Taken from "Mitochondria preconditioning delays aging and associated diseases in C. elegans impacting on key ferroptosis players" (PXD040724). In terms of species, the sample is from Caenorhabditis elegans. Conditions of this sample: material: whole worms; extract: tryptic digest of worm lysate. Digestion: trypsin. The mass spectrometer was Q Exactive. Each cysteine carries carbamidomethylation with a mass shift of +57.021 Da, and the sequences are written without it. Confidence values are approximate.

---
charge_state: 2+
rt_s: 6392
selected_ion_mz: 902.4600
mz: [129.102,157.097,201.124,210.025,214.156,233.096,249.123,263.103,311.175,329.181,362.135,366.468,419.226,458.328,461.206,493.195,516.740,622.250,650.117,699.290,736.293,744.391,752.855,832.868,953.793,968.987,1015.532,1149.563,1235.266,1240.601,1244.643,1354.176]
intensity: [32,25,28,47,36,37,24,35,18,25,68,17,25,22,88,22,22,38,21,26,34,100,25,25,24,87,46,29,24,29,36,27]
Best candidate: TMEVVTQLGTPLDGSAGK (confidence 0.90)
Theoretical neutral mass: 1802.9084 Da
Precursor error: -1.6 ppm
Intensity explained: 40%
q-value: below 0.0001
Protein: Protein HGH1 homolog (CELE_Y54H5A.2, Q9BL64)
Protein positions: 27-44
Taxon: Caenorhabditis elegans
Order not shown by the fragments: T1-M2, T6-Q7, L8-T10, P11-D13, G14-K18
Ions assigned: [(129.102, "y1-H2O"), (233.096, "b2"), (329.181, "int VTQ"), (362.135, "b3"), (419.226, "y5"), (461.206, "b4"), (744.391, "y8"), (1015.532, "y11"), (1244.643, "y13")]